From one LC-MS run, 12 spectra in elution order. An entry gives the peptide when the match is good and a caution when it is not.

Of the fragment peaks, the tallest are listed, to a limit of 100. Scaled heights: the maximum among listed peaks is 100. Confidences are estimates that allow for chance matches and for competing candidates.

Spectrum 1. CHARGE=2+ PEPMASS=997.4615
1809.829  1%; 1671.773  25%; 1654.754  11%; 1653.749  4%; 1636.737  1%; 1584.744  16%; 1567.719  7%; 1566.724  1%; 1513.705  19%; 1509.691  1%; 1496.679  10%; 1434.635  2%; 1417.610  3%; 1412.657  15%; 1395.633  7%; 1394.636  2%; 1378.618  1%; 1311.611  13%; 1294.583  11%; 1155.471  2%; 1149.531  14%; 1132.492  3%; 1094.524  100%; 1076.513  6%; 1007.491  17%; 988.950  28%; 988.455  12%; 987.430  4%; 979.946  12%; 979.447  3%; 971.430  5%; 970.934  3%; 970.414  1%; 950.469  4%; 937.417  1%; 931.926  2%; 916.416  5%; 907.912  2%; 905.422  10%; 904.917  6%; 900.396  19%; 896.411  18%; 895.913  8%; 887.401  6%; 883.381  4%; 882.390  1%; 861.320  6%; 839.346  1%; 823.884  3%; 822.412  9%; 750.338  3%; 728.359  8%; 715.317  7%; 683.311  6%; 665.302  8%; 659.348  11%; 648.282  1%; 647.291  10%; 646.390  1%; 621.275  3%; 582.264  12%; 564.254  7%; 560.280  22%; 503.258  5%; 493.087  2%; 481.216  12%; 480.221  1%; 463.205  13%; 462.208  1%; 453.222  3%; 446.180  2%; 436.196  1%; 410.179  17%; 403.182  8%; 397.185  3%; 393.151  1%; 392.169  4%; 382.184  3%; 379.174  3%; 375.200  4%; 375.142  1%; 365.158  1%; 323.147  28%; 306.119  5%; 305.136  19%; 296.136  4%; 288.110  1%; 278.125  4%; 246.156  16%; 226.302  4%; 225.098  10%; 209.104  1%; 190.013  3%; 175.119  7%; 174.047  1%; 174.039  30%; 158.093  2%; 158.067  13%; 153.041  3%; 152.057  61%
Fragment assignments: 175.119 -> y1+ +R | 560.280 -> y4+ +RND | 659.348 -> y5+ +V | 822.412 -> y6+ +Y | 621.275 -> b5+ | 896.411 -> b7+ +KM[Oxidation] | 1434.635 -> b11+ | 158.093 -> y1-NH3+ | 916.416 -> y14-H2O++ | 1155.471 -> b9-NH3+ | 1417.610 -> b11-NH3+ | 988.455 -> prec-H2O++ | 988.950 -> prec-NH3++
Likeliest peptide: [Carbamyl]-TFPTMKM[Oxidation]FEYVRNDR
ID confidence: very low, 15%
Competing matches: GGPGGPGGPGGPMGRMGGRGGDR - very low, 10%; [Carbamyl]-TFPTM[Oxidation]KMFEYVRNDR - very low, 5%
Neutral mass: 1992.908 Da

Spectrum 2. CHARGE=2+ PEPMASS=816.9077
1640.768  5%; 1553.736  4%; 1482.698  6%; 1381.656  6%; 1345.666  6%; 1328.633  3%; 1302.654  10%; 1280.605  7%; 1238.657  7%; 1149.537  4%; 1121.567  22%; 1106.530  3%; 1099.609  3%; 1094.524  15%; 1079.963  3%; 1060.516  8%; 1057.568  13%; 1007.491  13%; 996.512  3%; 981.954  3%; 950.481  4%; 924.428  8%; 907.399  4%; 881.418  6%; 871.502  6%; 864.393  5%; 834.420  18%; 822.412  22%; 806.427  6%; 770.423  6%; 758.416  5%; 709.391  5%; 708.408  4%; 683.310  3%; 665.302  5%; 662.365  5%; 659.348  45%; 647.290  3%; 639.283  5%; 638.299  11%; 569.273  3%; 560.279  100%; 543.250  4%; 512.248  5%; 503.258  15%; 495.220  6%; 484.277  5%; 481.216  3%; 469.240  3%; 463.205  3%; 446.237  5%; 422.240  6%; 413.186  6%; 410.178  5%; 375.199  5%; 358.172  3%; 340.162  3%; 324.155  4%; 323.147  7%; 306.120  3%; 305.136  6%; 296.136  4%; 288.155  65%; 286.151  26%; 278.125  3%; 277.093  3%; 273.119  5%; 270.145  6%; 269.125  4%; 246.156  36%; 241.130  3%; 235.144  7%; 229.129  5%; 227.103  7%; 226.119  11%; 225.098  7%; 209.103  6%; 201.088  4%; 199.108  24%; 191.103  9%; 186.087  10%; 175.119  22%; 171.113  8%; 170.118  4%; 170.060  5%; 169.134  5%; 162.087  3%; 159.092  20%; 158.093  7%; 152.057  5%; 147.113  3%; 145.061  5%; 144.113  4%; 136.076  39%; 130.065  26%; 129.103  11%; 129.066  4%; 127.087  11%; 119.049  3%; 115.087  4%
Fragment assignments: 191.103 -> y2+ +TA | 288.155 -> y3+ +P | 484.277 -> y5+ +PV | 709.391 -> y7+ +PQ | 1121.567 -> y11+ | 286.151 -> b3+ +GGK[Carbamyl] | 512.248 -> b5+ +PE | 924.428 -> b9+ | 1149.537 -> b11+ +PQ | 1345.666 -> b13+ +PV | 270.145 -> y3-H2O+ | 1007.491 -> y10-NH3+ | 1057.568 -> y11-CH4SO+ | 269.125 -> b3-NH3+ | 495.220 -> b5-NH3+ | 907.399 -> b9-NH3+ | 1328.633 -> b13-NH3+
Likeliest peptide: GGK[Carbamyl]PEPPAM[Oxidation]PQPVPTA
ID confidence: very low, 35%
Neutral mass: 1631.801 Da

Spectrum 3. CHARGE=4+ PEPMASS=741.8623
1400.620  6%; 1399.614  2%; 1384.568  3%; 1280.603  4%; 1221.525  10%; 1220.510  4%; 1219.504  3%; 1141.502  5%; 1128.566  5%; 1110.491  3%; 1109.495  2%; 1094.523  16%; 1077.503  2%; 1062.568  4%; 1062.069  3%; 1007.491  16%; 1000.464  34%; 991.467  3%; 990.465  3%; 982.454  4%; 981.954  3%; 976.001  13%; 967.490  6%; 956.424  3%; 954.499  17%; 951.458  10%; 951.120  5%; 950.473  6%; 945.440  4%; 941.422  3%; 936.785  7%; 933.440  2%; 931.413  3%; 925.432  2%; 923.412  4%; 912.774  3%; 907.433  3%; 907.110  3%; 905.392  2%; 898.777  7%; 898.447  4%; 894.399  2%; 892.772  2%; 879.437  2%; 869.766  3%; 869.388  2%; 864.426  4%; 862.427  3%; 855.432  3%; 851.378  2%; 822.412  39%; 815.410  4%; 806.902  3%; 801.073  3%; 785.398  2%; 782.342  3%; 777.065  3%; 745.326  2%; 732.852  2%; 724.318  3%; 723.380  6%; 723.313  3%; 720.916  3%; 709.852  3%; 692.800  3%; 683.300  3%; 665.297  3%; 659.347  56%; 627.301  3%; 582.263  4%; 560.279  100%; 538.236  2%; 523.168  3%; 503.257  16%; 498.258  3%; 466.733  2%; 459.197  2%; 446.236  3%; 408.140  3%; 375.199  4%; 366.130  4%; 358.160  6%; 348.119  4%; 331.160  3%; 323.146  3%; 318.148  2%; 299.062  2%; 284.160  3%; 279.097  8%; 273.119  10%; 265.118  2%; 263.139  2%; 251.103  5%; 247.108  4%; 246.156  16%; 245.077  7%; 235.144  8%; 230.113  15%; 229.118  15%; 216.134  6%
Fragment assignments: 498.258 -> y3+ +HWR | 627.301 -> y4+ +E | 1000.464 -> y7+ +PFE | 1128.566 -> y8+ +K | 806.902 -> y12++ | 976.001 -> y15++ +PIQ | 777.065 -> y18+++ +YSK | 815.410 -> y19+++ +D | 869.766 -> y20+++ +Y | 912.774 -> y21+++ +E | 951.120 -> y22+++ +D | 229.118 -> b2+ +ID | 358.160 -> b3+ +E | 982.454 -> y7-H2O+ | 862.427 -> y13-NH3++ | 967.490 -> y15-NH3++ | 951.458 -> y22+++ M+1
Likeliest peptide: IDEYDYSKPIQGQQK[Carbamyl]KPFEEHWR
ID confidence: low, 45%
Competing matches: IDEYDYSK[Carbamyl]PIQGQQKKPFEEHWR - very low, 30%
Neutral mass: 2963.420 Da

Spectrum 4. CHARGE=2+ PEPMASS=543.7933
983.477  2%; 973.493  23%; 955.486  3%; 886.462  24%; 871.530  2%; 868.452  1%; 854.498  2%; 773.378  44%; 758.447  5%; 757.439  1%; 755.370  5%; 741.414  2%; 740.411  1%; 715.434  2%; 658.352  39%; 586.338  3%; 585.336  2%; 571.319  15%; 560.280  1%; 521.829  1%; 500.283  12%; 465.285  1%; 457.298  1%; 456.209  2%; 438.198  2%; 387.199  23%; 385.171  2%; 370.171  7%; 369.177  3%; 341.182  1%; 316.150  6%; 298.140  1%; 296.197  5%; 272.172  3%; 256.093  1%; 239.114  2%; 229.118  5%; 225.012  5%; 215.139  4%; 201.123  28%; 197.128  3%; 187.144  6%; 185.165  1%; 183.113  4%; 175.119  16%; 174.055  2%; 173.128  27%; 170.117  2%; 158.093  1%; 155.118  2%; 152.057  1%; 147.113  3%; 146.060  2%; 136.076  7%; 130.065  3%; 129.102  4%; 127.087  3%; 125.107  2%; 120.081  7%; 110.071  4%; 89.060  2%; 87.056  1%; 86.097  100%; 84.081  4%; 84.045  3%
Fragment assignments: 147.113 -> y1+ +K | 571.319 -> y5+ | 658.352 -> y6+ +S | 886.462 -> y8+ +DL | 201.123 -> b2+ +TV | 316.150 -> b3+ +D | 129.102 -> y1-H2O+ | 868.452 -> y8-H2O+ | 183.113 -> b2-H2O+ | 298.140 -> b3-H2O+ | 173.128 -> a2+ | 229.118 -> int. DL | 84.081 -> immonium K-NH3 | 86.097 -> immonium L/I | 110.071 -> immonium H
Likeliest peptide: TVDLSSH[Oxidation]LAK
ID confidence: low, 60%
Neutral mass: 1085.572 Da

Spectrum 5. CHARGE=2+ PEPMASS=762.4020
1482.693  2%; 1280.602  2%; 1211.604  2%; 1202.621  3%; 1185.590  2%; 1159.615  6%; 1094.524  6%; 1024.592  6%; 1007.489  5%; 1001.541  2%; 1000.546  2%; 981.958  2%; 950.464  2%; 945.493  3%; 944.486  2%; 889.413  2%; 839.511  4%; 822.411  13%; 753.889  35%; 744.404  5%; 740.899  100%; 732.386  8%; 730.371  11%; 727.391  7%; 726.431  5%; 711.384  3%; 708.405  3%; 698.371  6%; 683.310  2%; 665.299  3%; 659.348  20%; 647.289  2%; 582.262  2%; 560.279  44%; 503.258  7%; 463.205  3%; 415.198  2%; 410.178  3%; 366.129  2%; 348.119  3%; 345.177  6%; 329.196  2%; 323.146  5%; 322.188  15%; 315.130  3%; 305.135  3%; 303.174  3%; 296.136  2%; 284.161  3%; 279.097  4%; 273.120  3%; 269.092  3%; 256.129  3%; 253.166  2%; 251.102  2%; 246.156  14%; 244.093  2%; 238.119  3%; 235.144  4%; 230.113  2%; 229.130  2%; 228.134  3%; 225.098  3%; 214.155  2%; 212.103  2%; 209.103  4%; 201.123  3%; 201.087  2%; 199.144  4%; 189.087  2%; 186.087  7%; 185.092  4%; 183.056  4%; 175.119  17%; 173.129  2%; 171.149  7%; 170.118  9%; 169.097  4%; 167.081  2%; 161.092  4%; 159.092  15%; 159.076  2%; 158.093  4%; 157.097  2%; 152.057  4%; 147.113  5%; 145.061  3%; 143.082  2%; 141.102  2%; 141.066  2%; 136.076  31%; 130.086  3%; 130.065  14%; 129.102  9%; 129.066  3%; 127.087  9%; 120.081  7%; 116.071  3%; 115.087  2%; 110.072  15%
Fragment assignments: 175.119 -> y1+ +R | 322.188 -> y2+ +F | 711.384 -> y5+ +FLE | 1202.621 -> b9+ | 158.093 -> y1-NH3+ | 822.411 -> y6-H2O+ | 253.166 -> b2-NH3+ | 1185.590 -> b9-NH3+ | 753.889 -> prec-NH3++ | 120.081 -> immonium F
Likeliest peptide: LRENK[Carbamyl]EFLEFR
ID confidence: very low, 30%
Neutral mass: 1522.789 Da

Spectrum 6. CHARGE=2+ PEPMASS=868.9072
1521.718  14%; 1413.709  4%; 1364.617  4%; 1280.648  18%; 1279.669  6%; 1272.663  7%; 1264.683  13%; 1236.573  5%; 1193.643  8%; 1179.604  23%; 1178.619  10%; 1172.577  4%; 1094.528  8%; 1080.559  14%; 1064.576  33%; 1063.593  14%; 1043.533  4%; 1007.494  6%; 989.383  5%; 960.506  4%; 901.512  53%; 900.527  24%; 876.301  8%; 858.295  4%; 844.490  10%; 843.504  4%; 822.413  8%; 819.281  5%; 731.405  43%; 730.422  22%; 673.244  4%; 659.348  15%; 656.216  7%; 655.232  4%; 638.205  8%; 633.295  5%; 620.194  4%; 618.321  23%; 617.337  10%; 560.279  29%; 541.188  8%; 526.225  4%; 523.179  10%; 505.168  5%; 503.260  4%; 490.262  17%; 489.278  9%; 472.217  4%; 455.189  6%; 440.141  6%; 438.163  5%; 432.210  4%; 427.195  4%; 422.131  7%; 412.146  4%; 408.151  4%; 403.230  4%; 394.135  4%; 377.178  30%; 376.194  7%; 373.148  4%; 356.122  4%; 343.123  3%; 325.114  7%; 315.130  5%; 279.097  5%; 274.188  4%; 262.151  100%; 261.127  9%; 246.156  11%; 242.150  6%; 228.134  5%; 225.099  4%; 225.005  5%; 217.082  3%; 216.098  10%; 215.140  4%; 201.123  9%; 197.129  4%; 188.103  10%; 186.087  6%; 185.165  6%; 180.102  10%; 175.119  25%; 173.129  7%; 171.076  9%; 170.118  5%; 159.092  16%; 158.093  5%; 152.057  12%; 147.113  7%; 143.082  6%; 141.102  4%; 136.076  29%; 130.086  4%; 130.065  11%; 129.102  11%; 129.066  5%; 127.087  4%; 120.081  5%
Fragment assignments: no ion series assigned
Likeliest peptide: unassigned
Neutral mass: 1735.800 Da

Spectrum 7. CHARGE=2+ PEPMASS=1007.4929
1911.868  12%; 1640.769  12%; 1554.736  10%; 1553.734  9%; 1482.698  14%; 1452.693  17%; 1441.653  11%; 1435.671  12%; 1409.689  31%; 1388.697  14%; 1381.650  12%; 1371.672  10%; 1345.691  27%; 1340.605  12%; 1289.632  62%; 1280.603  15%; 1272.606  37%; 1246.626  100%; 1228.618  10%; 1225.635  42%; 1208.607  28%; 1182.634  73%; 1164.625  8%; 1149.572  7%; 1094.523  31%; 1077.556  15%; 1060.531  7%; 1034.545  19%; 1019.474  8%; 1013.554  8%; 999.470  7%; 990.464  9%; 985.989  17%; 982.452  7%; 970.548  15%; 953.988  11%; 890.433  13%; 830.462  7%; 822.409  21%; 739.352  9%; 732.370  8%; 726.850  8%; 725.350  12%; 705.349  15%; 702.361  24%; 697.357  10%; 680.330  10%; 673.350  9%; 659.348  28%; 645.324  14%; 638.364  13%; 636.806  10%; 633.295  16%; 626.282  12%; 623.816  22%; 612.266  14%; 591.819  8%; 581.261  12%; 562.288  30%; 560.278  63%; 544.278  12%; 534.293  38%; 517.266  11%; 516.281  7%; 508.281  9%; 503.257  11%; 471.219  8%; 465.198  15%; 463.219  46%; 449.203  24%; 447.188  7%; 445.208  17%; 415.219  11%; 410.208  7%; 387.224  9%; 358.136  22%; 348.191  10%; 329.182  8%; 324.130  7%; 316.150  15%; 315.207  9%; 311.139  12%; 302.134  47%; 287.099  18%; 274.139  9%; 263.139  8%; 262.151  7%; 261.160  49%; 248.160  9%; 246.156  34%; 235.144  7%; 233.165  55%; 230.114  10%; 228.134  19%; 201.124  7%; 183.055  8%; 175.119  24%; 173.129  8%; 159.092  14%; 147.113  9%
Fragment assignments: no ion series assigned
Likeliest peptide: no peptide assigned
Neutral mass: 2012.971 Da

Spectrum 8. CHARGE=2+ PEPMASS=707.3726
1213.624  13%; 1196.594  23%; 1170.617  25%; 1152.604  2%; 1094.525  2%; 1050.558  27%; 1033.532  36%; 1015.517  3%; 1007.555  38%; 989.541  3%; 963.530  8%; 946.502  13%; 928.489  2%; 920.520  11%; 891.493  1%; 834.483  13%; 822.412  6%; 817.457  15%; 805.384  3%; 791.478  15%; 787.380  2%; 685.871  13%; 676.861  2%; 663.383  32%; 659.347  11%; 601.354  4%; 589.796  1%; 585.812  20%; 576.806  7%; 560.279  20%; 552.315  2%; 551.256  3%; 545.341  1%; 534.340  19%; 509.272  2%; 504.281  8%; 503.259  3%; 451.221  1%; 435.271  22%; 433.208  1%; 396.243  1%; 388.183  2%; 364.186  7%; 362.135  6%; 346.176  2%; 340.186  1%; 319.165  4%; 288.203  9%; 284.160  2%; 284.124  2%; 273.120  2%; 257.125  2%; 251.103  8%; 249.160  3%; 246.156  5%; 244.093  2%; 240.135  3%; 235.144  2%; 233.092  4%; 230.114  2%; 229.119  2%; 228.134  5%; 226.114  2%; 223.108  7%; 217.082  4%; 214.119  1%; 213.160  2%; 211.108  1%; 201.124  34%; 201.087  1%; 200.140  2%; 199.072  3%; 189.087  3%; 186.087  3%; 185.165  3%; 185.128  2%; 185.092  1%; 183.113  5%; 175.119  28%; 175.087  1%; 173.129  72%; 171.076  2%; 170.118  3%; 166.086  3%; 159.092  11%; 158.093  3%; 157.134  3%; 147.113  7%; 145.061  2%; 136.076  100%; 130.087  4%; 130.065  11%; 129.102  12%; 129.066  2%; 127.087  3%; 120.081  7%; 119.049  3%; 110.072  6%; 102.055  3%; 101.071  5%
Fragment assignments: 175.119 -> y1+ +R | 288.203 -> y2+ +I | 435.271 -> y3+ +F | 534.340 -> y4+ +V | 663.383 -> y5+ +E | 834.483 -> y6+ +K[Carbamyl] | 963.530 -> y7+ +E | 1050.558 -> y8+ +S | 1213.624 -> y9+ +Y | 201.124 -> b2+ +SL | 364.186 -> b3+ +Y | 451.221 -> b4+ +S | 158.093 -> y1-NH3+ | 817.457 -> y6-NH3+ | 946.502 -> y7-NH3+ | 1033.532 -> y8-NH3+ | 1196.594 -> y9-NH3+ | 183.113 -> b2-H2O+ | 346.176 -> b3-H2O+ | 433.208 -> b4-H2O+ | 173.129 -> a2+ | 189.087 -> int. SE-CO | 199.072 -> int. SE-H2O | 211.108 -> int. EV-H2O | 217.082 -> int. SE | 223.108 -> int. YS-CO | 229.119 -> int. EV | 233.092 -> int. YS-H2O | 251.103 -> int. YS | 388.183 -> int. SEK[Carbamyl] | 102.055 -> immonium E | 120.081 -> immonium F | 136.076 -> immonium Y
Likeliest peptide: SLYSEK[Carbamyl]EVFIR
ID confidence: fairly high, 90%
Modified residues: carbamylation on K6
Calculated mass: 1412.7300 Da
Explained intensity: 60%
Taxon: Homo sapiens
Neutral mass: 1412.731 Da
Stretches of unproven order: S1-L2

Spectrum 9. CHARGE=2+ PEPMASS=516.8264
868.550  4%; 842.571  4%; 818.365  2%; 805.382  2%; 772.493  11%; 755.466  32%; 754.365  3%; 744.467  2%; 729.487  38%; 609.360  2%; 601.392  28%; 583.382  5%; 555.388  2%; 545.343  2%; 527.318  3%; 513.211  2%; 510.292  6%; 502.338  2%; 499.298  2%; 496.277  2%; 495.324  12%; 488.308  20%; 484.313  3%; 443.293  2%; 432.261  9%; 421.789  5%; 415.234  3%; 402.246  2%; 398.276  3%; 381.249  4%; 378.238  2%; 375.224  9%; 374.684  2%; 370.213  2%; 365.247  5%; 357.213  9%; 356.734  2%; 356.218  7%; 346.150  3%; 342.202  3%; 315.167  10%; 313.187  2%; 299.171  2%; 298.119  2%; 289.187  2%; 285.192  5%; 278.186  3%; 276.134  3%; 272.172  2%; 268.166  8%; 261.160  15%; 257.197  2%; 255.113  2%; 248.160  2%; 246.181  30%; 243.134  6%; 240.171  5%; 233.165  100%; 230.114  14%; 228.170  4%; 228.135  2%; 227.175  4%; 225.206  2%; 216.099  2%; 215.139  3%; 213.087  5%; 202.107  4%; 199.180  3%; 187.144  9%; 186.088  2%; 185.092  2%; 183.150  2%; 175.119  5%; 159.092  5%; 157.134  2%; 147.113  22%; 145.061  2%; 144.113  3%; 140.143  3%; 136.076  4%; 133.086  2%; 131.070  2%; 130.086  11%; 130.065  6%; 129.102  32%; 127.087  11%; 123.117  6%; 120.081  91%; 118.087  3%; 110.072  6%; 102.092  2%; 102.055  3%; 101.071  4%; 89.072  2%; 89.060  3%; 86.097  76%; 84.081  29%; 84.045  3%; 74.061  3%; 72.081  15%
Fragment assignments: 147.113 -> y1+ +K | 246.181 -> y2+ +V | 375.224 -> y3+ +E | 488.308 -> y4+ +I | 601.392 -> y5+ +I | 772.493 -> y6+ +K[Carbamyl] | 443.293 -> y7++ +I | 261.160 -> b2+ +FI | 432.261 -> b3+ +K[Carbamyl] | 545.343 -> b4+ +I | 129.102 -> y1-H2O+ | 130.086 -> y1-NH3+ | 228.170 -> y2-H2O+ | 357.213 -> y3-H2O+ | 583.382 -> y5-H2O+ | 755.466 -> y6-NH3+ | 378.238 -> y6-NH3++ | 868.550 -> y7-NH3+ | 415.234 -> b3-NH3+ | 233.165 -> a2+ | 199.180 -> int. II-CO | 215.139 -> int. IE-CO | 227.175 -> int. II | 243.134 -> int. IE | 257.197 -> int. IK[Carbamyl]-CO | 285.192 -> int. IK[Carbamyl] | 342.202 -> int. IEV | 356.218 -> int. IIE | 398.276 -> int. IK[Carbamyl]I | 527.318 -> int. K[Carbamyl]IIE | 72.081 -> immonium V | 84.045 -> immonium E-H2O | 84.081 -> immonium K-NH3 | 86.097 -> immonium L/I | 102.055 -> immonium E | 120.081 -> immonium F
Likeliest peptide: FIK[Carbamyl]IIEVK
ID confidence: fairly high, 85%
Modified residues: carbamylation on K3
Calculated mass: 1031.6379 Da
Explained intensity: 69%
Taxon: Homo sapiens
Neutral mass: 1031.638 Da
Stretches of unproven order: none

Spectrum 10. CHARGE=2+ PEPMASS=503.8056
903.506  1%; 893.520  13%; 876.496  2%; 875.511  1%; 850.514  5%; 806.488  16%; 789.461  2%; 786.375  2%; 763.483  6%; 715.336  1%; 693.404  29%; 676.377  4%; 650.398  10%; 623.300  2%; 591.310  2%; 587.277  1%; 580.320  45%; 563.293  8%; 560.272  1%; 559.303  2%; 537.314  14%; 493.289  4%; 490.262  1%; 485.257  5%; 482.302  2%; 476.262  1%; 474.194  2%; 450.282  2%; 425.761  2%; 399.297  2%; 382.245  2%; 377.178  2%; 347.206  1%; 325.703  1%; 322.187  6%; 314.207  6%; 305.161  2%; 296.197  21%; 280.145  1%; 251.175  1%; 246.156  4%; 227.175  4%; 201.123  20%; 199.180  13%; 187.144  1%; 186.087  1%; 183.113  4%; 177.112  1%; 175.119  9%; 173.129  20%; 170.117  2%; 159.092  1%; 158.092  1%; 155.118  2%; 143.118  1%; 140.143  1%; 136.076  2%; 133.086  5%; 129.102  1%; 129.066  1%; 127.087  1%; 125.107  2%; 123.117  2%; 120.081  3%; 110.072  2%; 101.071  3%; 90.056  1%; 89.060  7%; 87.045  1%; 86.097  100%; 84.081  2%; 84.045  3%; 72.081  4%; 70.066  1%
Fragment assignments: 175.119 -> y1+ +R | 322.187 -> y2+ +F | 493.289 -> y3+ +K[Carbamyl] | 580.320 -> y4+ +S | 693.404 -> y5+ +I | 347.206 -> y5++ | 806.488 -> y6+ +L | 893.520 -> y7+ +S | 201.123 -> b2+ +LS | 314.207 -> b3+ +L | 158.092 -> y1-NH3+ | 305.161 -> y2-NH3+ | 476.262 -> y3-NH3+ | 563.293 -> y4-NH3+ | 676.377 -> y5-NH3+ | 789.461 -> y6-NH3+ | 875.511 -> y7-H2O+ | 876.496 -> y7-NH3+ | 183.113 -> b2-H2O+ | 296.197 -> b3-H2O+ | 173.129 -> a2+ | 199.180 -> int. LI-CO | 227.175 -> int. LI | 86.097 -> immonium L/I | 120.081 -> immonium F
Likeliest peptide: LSLISK[Carbamyl]FR
ID confidence: fairly high, 90%
Modified residues: carbamylation on K6
Calculated mass: 1005.5971 Da
Explained intensity: 73%
Neutral mass: 1005.597 Da
Stretches of unproven order: none

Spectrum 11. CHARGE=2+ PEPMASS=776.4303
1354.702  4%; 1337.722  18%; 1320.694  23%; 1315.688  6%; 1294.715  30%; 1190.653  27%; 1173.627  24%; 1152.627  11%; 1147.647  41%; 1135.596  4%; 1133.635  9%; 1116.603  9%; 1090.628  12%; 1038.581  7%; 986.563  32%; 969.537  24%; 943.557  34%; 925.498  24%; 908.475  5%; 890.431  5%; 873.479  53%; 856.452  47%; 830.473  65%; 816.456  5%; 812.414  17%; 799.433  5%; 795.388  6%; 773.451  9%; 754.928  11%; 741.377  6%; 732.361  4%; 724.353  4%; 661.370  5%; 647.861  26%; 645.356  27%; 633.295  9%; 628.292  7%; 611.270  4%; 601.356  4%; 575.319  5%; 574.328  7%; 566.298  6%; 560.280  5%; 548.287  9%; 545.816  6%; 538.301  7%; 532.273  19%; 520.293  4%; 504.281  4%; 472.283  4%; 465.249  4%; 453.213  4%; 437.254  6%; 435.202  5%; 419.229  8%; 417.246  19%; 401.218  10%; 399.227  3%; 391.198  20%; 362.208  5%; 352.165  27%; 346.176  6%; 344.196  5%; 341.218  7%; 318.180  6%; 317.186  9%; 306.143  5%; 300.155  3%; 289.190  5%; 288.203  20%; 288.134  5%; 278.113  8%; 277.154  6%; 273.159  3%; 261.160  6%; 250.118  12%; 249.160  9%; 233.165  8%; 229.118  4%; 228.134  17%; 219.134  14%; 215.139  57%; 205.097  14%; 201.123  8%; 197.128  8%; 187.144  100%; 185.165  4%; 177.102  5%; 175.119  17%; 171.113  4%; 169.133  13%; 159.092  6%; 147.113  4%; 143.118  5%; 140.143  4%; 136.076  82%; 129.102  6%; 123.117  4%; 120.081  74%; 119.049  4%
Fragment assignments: 175.119 -> y1+ +R | 288.203 -> y2+ +L | 417.246 -> y3+ +E | 532.273 -> y4+ +D | 645.356 -> y5+ +I | 816.456 -> y6+ +K[Carbamyl] | 873.479 -> y7+ +G | 986.563 -> y8+ +L | 1133.635 -> y9+ +F | 1190.653 -> y10+ +G | 1337.722 -> y11+ +F | 215.139 -> b2+ +TL | 362.208 -> b3+ +F | 419.229 -> b4+ +G | 566.298 -> b5+ +F | 799.433 -> y6-NH3+ | 856.452 -> y7-NH3+ | 969.537 -> y8-NH3+ | 1116.603 -> y9-NH3+ | 1173.627 -> y10-NH3+ | 1320.694 -> y11-NH3+ | 197.128 -> b2-H2O+ | 344.196 -> b3-H2O+ | 401.218 -> b4-H2O+ | 548.287 -> b5-H2O+ | 661.370 -> b6-H2O+ | 187.144 -> a2+ | 538.301 -> a5+ | 143.118 -> int. LG-CO | 171.113 -> int. LG | 177.102 -> int. FG-CO | 201.123 -> int. ID-CO | 205.097 -> int. FG | 229.118 -> int. ID | 233.165 -> int. LF-CO | 261.160 -> int. LF | 318.180 -> int. LFG | 352.165 -> int. FGF | 465.249 -> int. LFGF | 120.081 -> immonium F
Likeliest peptide: TLFGFLGK[Carbamyl]IDELR
ID confidence: fairly high, 90%
Modified residues: carbamylation on K8
Calculated mass: 1550.8457 Da
Explained intensity: 53%
Taxon: Homo sapiens
Neutral mass: 1550.846 Da
Stretches of unproven order: T1-L2

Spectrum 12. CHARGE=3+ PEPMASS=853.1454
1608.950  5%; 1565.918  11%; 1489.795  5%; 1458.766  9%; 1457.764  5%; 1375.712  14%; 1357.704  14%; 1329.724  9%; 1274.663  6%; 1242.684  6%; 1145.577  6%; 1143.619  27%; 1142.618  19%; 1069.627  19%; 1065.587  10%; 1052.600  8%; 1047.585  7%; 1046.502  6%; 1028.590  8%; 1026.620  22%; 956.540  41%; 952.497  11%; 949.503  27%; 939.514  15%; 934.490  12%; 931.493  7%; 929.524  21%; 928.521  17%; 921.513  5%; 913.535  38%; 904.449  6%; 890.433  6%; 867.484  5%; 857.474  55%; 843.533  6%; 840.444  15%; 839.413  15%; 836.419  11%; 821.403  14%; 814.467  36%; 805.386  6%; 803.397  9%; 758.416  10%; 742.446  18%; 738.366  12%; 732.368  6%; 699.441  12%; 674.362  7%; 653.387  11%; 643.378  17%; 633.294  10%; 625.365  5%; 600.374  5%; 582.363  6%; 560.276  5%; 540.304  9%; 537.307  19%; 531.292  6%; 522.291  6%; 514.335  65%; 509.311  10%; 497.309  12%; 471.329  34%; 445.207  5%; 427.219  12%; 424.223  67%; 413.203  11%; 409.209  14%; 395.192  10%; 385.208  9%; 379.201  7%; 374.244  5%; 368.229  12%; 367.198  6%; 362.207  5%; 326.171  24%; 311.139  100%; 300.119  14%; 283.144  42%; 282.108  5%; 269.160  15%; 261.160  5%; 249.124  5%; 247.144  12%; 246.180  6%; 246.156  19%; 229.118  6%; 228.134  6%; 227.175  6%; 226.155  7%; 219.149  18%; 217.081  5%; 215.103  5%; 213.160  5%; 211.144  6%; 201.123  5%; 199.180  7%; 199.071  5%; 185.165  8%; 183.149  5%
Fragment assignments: 246.180 -> y2+ +VK | 514.335 -> y4+ +PK[Carbamyl] | 643.378 -> y5+ +E | 742.446 -> y6+ +V | 857.474 -> y7+ +D | 956.540 -> y8+ +V | 1069.627 -> y9+ +L | 311.139 -> b2+ +YF | 424.223 -> b3+ +I | 537.307 -> b4+ +L | 836.419 -> b7+ +PDS | 949.503 -> b8+ +L | 1274.663 -> b11+ +PLD | 1375.712 -> b12+ +T | 497.309 -> y4-NH3+ | 625.365 -> y5-H2O+ | 840.444 -> y7-NH3+ | 939.514 -> y8-NH3+ | 1052.600 -> y9-NH3+ | 931.493 -> b8-H2O+ | 1357.704 -> b12-H2O+ | 283.144 -> a2+ | 509.311 -> a4+ | 921.513 -> a8+ | 183.149 -> int. LP-CO | 185.165 -> int. LV-CO | 199.071 -> int. DT-H2O | 199.180 -> int. IL-CO | 201.123 -> int. SL | 211.144 -> int. LP | 213.160 -> int. LV | 215.103 -> int. VD | 217.081 -> int. DT | 227.175 -> int. IL | 229.118 -> int. LD | 261.160 -> int. FI | 269.160 -> int. PK[Carbamyl] | 282.108 -> int. PDS-H2O | 300.119 -> int. PDS | 326.171 -> int. LPD | 368.229 -> int. PK[Carbamyl]V | 374.244 -> int. FIL | 413.203 -> int. LPDS | 427.219 -> int. PLDT | 540.304 -> int. PLDTL | 653.387 -> int. PLDTLL
Likeliest peptide: YFILPDSLPLDTLLVDVEPK[Carbamyl]VK
ID confidence: fairly high, 90%
Modified residues: carbamylation on K20
Calculated mass: 2556.4091 Da
Explained intensity: 57%
Taxon: Homo sapiens
Neutral mass: 2556.414 Da
Stretches of unproven order: Y1-F2, P5-S7, P9-D11, P19-K20, V21-K22

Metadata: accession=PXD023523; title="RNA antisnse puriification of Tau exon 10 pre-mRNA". The sample under study is from Homo sapiens. The protein sample was treated with trypsin for digestion. How were the spectra acquired? On Q Exactive HF, using HCD.